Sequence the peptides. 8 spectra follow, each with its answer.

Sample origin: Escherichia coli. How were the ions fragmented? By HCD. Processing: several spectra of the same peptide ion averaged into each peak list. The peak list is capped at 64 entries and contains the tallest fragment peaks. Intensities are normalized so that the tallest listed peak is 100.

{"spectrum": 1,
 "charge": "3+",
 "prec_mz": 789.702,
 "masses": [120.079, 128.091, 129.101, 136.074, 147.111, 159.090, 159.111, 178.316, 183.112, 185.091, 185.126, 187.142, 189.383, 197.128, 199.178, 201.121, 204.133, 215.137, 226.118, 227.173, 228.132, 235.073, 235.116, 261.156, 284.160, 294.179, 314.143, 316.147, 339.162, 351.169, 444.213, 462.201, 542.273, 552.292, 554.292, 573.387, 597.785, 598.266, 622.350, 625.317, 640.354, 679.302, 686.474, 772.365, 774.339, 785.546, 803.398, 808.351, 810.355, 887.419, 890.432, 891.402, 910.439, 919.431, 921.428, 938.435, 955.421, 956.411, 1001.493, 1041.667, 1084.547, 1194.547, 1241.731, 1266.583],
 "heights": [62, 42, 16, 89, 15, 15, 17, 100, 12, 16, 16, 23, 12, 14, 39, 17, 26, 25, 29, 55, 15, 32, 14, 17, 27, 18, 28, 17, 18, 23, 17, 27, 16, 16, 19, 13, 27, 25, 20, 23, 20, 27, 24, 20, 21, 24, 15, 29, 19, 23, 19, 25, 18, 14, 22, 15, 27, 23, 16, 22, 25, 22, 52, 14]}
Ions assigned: 147.111: y(1) +K, 204.133: y(2) +G, 351.169: y(3) +M[+15.9949], 679.302: y(6) +AEQ, 808.351: y(7) +E, 955.421: y(8) +F, 314.143: b(3) +ANQ, 129.101: y(1)-H2O, 462.201: y(4)-NH3, 891.402: y(8)-CH4SO, 910.439: b(8)-H2O, 316.147: int(SEV), 542.273: int(NQLW), 120.079: Imm-F, 159.090: Imm-W, 956.411: y(8) iso1
Candidate: ANQLWSEVLDNAAFEAEQM[+15.9949]GK - very likely, 90%

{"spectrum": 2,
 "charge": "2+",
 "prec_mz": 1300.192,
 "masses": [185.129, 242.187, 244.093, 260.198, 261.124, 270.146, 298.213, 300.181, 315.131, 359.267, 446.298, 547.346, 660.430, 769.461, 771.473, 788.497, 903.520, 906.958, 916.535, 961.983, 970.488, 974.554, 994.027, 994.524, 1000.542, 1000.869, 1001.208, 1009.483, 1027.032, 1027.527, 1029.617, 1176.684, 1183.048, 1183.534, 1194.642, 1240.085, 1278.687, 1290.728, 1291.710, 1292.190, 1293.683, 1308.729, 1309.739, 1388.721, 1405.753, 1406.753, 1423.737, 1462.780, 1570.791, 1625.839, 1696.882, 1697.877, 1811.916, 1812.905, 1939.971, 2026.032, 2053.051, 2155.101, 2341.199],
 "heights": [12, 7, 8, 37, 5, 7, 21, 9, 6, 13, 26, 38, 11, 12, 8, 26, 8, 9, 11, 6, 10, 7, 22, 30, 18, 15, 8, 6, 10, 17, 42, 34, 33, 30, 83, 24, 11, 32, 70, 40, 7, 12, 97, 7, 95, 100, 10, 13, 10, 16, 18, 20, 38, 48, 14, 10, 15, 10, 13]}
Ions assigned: 260.198: y(2) +LK, 359.267: y(3) +V, 446.298: y(4) +S, 547.346: y(5) +T, 660.430: y(6) +I, 788.497: y(7) +Q, 903.520: y(8) +D, 974.554: y(9) +A, 1194.642: y(11) +GY, 1423.737: y(13) +NN[+0.9840], 1570.791: y(14) +F, 994.027: y(17)++ +RFL, 185.129: b(2) +AL, 298.213: b(3) +I, 769.461: b(7), 916.535: b(8) +F, 1029.617: b(9) +L, 1176.684: b(10) +F, 1290.728: b(11) +N, 1405.753: b(12) +N[+0.9840], 1462.780: b(13) +G, 1625.839: b(14) +Y, 1696.882: b(15) +A, 1811.916: b(16) +D, 1939.971: b(17) +Q, 970.488: b(17)++, 2053.051: b(18) +I, 1027.032: b(18)++, 242.187: y(2)-H2O, 771.473: y(7)-NH3, 1812.905: y(16)-H2O, 906.958: y(16)-H2O++, 1388.721: b(12)-NH3, 961.983: b(17)-NH3++, 244.093: int(DQ), 315.131: int(ADQ), 994.524: y(17)++ iso1, 1027.527: b(18)++ iso1, 1406.753: b(12) iso1, 1697.877: b(15) iso1
Candidate: ALIVTDRFLFNN[+0.9840]GYADQITSVLK - very likely, 95%

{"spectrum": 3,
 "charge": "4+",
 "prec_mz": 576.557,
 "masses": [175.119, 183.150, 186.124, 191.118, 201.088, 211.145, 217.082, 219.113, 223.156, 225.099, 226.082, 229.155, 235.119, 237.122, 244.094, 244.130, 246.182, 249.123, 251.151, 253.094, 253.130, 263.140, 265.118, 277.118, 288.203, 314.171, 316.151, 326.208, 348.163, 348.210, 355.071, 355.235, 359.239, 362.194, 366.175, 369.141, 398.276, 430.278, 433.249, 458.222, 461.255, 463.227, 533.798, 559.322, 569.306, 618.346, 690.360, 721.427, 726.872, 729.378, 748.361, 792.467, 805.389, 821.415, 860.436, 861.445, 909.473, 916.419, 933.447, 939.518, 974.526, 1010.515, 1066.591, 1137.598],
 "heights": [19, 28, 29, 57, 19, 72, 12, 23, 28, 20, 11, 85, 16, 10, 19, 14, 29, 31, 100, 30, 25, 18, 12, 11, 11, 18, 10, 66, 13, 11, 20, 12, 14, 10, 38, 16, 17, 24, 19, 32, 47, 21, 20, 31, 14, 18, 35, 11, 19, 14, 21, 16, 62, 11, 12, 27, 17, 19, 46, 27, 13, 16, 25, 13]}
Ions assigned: 246.182: y(2) +VK, 1066.591: y(10), 533.798: y(10)++, 398.276: b(4), 721.427: b(7) +PPE, 792.467: b(8) +A, 229.155: y(2)-NH3
Candidate: AKVVPPEAMENAPASLHSLDVK - very likely, 90%

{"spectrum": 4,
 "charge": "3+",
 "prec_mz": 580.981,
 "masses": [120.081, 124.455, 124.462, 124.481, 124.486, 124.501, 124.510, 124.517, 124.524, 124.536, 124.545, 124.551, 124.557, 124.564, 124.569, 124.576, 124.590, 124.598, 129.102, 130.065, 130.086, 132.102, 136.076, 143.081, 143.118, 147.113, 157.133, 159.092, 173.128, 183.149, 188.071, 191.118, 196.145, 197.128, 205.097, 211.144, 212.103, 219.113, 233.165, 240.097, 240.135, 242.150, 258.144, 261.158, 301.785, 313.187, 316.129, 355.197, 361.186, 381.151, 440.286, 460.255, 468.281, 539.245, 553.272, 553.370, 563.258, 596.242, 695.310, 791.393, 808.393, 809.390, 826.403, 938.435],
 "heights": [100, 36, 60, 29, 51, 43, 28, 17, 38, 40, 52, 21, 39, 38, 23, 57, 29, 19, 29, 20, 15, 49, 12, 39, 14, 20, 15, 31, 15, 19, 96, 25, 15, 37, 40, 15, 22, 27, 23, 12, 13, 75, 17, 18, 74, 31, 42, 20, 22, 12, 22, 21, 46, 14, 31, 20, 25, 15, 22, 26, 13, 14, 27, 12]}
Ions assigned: 132.102: y(1) +L, 826.403: y(8), 143.081: b(2) +AA, 242.150: b(3) +V, 313.187: b(4) +A, 460.255: b(5) +F, 808.393: y(8)-H2O, 381.151: int(DAGH), 120.081: Imm-F
Candidate: AAVAFLGTAIDAGHTNVL - very likely, 90%

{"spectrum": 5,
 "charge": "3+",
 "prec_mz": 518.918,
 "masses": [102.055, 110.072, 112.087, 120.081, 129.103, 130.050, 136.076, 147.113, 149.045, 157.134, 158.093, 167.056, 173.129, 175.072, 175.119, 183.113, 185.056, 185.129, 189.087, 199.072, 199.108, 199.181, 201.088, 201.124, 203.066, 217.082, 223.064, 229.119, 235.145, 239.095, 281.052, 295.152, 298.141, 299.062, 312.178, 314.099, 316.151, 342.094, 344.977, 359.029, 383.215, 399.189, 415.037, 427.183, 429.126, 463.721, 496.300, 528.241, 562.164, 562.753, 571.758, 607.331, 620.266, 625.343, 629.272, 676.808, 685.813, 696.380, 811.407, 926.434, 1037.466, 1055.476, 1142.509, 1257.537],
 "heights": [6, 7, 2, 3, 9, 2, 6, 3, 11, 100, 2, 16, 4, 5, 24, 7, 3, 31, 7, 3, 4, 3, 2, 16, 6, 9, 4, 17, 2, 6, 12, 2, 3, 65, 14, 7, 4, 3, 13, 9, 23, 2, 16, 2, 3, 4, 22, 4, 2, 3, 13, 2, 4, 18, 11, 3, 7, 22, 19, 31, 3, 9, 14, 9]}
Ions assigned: 175.119: y(1) +R, 312.178: y(2) +H, 383.215: y(3) +A, 496.300: y(4) +L, 625.343: y(5) +E, 696.380: y(6) +A, 811.407: y(7) +D, 926.434: y(8) +D, 463.721: y(8)++, 1055.476: y(9) +E, 528.241: y(9)++, 1142.509: y(10) +S, 571.758: y(10)++, 1257.537: y(11) +D, 629.272: y(11)++, 685.813: y(12)++ +L, 185.129: b(2) +AI, 158.093: y(1)-NH3, 295.152: y(2)-NH3, 607.331: y(5)-H2O, 1037.466: y(9)-H2O, 562.753: y(10)-H2O++, 620.266: y(11)-H2O++, 676.808: y(12)-H2O++, 157.134: a(2), 175.072: int(DS-CO), 185.056: int(DS-H2O), 189.087: int(SE-CO), 199.072: int(SE-H2O), 201.088: int(AE), 201.124: int(LD-CO), 203.066: int(DS), 217.082: int(SE), 229.119: int(LD), 298.141: int(LDS-H2O), 316.151: int(LDS), 102.055: Imm-E, 110.072: Imm-H, 112.087: Imm-R-NH3
Candidate: AILDSEDDAELAHR - near certain, 99%

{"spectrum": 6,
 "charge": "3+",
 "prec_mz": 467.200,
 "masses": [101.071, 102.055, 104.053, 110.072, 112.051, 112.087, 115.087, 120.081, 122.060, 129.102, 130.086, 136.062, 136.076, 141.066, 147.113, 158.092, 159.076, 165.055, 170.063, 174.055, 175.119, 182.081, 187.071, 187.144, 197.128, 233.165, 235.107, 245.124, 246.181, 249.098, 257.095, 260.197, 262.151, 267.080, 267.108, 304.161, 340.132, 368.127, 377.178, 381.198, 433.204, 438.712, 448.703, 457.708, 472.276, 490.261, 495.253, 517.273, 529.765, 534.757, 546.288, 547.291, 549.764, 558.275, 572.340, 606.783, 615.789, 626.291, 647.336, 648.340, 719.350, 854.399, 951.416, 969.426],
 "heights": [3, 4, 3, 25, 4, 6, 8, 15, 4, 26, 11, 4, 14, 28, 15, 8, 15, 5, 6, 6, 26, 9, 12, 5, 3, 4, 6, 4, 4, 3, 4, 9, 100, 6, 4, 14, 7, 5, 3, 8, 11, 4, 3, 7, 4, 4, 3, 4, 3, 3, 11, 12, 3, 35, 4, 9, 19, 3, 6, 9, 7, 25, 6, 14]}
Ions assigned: 175.119: y(1) +R, 262.151: y(2) +S, 377.178: y(3) +D, 490.261: y(4) +L, 381.198: y(6)++ +RD, 438.712: y(7)++ +D, 495.253: y(8)++ +L, 187.071: b(2) +AD, 158.092: y(1)-NH3, 245.124: y(2)-NH3, 529.765: y(9)-H3PO4++, 558.275: y(10)-H3PO4++, 615.789: y(11)-H3PO4++, 159.076: a(2), 112.087: Imm-R-NH3
Candidate: ADGS[+79.9663]LDRDLDSR - near certain, 99%

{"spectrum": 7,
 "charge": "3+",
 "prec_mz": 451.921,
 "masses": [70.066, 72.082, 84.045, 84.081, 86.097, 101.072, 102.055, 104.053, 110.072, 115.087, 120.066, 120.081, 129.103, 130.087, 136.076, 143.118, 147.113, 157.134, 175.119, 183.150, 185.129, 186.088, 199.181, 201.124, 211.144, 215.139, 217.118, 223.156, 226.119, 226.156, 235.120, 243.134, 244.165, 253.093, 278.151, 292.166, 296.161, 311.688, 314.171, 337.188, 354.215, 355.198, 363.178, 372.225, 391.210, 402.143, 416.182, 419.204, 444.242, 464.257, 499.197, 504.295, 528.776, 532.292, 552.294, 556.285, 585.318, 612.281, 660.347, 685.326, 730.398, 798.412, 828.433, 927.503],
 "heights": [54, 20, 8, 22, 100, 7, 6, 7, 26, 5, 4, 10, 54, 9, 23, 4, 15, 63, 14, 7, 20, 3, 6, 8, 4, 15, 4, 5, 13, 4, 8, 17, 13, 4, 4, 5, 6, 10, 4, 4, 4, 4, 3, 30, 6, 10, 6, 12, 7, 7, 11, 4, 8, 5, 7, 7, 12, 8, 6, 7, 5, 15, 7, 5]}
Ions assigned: 147.113: y(1) +K, 372.225: y(3) +PQ, 828.433: y(7), 927.503: y(8) +V, 464.257: y(8)++, 528.776: y(9)++ +E, 585.318: y(10)++ +L, 185.129: b(2) +AL, 129.103: y(1)-H2O, 130.087: y(1)-NH3, 354.215: y(3)-H2O, 355.198: y(3)-NH3, 157.134: a(2), 186.088: int(AN), 215.139: int(LE-CO), 226.119: int(PQ), 243.134: int(LE), 70.066: Imm-P, 72.082: Imm-V, 84.045: Imm-E-H2O, 84.081: Imm-K-NH3, 86.097: Imm-L/I, 101.072: Imm-Q, 102.055: Imm-E
Candidate: ALLEVANRDPQK - near certain, 98%

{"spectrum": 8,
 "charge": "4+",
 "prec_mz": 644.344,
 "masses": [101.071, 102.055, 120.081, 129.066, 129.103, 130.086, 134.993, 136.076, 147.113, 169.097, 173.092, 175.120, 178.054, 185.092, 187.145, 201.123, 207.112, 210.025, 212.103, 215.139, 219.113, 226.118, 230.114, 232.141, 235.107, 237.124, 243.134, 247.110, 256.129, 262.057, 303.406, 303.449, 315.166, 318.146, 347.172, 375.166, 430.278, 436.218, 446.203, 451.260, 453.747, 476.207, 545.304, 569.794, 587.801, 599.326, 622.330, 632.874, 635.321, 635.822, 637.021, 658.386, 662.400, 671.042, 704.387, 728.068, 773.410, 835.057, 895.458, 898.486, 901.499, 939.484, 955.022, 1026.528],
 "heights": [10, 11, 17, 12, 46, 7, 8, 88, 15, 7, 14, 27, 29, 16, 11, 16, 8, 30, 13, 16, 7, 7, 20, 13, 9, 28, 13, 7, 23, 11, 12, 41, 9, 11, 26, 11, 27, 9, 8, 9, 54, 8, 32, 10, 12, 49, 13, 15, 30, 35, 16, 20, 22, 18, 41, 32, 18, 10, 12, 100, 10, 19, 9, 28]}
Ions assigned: 175.120: y(1) +R, 430.278: y(4) +GVV, 545.304: y(5) +N[+0.9840], 658.386: y(6) +I, 773.410: y(7) +D, 901.499: y(8) +K, 451.260: y(8)++, 898.486: y(17)++, 599.326: y(17)+++, 955.022: y(18)++ +L, 637.021: y(18)+++, 704.387: y(20)+++ +TT, 728.068: y(21)+++ +A, 129.066: b(2) +AG, 230.114: b(3) +T, 212.103: b(3)-H2O, 375.166: b(4)-H2O, 446.203: b(5)-H2O, 101.071: a(2), 169.097: int(PA), 173.092: int(AT), 187.145: int(TL-CO), 207.112: int(YA-CO), 215.139: int(TL), 226.118: int(PAG), 235.107: int(YA), 102.055: Imm-E, 136.076: Imm-Y
Candidate: AGTYATTLPAGREGVIN[+0.9840]KDIN[+0.9840]GVVR - near certain, 99%